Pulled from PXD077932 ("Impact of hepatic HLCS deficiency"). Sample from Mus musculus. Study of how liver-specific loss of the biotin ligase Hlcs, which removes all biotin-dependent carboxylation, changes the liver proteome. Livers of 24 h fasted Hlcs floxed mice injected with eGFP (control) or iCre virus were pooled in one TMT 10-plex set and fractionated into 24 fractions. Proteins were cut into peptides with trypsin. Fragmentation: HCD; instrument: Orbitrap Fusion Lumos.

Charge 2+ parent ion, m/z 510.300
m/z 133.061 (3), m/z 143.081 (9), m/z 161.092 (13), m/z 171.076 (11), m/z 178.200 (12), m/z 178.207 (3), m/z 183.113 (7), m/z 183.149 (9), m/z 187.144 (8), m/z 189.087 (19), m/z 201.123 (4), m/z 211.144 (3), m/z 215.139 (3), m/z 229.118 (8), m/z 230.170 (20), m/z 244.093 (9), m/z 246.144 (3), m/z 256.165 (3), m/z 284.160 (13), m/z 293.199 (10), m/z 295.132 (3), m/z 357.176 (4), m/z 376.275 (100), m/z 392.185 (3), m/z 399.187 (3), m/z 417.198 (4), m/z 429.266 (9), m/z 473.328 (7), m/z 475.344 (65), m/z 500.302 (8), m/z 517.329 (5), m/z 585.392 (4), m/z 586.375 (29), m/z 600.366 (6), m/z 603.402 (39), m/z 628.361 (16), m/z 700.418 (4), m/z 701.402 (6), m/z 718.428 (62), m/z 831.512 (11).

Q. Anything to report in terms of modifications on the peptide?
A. Yes, the peptide bears a TMT 6/10/11-plex tag on K7.

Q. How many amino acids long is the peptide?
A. It contains 7 residues.

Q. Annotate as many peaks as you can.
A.
mz,ion
161.092,a2
171.076,b2-H2O
187.144,internal-TL-CO
189.087,b2
201.123,internal-LD-CO
215.139,internal-TL
229.118,internal-LD
230.170,intact tag
244.093,internal-DQ
284.160,b3-H2O
357.176,internal-LDQ
376.275,y1
399.187,b4-H2O
417.198,b4
475.344,y2
585.392,y3-H2O
586.375,y3-NH3
603.402,y3
700.418,y4-H2O
701.402,y4-NH3
718.428,y4
831.512,y5

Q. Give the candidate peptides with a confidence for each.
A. STLDQVK[+229.1629] - secure

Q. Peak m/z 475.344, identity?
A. The peak at m/z 475.344 is assigned to y2, which represents the last 2 residues (VK), charge 1+.

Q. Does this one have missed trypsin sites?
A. None.

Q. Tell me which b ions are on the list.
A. b2 and b4.

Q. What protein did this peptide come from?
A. Zinc finger matrin-type protein 2 (Zmat2, Q9CPW7), residues 117 to 123.